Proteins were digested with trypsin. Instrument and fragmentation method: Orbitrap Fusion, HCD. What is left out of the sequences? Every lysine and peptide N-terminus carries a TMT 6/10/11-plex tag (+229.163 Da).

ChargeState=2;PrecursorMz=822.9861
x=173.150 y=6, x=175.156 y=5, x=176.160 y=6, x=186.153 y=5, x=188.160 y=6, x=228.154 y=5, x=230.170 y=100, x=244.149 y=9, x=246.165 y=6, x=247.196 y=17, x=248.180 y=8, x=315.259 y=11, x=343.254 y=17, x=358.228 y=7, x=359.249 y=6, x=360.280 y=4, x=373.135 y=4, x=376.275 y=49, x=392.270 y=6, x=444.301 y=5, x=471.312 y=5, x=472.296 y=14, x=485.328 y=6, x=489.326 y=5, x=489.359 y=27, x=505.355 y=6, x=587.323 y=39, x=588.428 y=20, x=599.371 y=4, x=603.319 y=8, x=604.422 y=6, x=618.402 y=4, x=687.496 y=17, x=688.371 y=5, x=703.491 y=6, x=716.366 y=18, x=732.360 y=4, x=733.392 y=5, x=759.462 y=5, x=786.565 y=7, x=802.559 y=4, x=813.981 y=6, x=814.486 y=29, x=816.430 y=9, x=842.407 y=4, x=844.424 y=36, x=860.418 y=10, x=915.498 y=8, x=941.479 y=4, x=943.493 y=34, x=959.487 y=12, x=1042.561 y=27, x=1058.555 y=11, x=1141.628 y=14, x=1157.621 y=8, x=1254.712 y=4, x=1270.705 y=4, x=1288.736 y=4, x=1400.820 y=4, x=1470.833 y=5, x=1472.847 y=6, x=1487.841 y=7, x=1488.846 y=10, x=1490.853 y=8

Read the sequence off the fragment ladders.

Since the precursor at m/z 822.9861 has charge 2+, its neutral mass is 1643.958 Da.

y-ion ladder, read starting at the C-terminus, from H2O plus a proton (19.018):
y1 376.275: +357.257 = K(+229.16)
y2 489.359: +113.084 = L/I
y3 618.402: +129.043 = E
Last y ion to MH+: 1026.56 = a gap that this step does not resolve

b ions, from the N-terminus, starting at a proton (1.007):
b1 358.228: +357.221 = Q with the terminal +229.16
b2 471.312: +113.084 = L/I
b3 599.371: +128.059 = Q

Between the cleavages of b 599.371 and y 618.402, by the precursor mass: 428.20 = a gap that this step does not resolve

So far the sequence reads QLQ[428.20]ELK, with masses in place of the unread parts. I and L are not distinguished.

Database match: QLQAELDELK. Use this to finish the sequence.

428.20: AELD, 428.191 by calculation
Calculated mass 1643.950 Da; observed 1643.958 Da.

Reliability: almost certain
Fragment ions:
mz,ion
230.170,intact tag
358.228,b(1)
359.249,y(1)-NH3
376.275,y(1)
471.312,b(2)
489.359,y(2)
599.371,b(3)
618.402,y(3)
813.981,parent-H2O^2+
1157.621,y(8)-NH3
1270.705,y(9)-NH3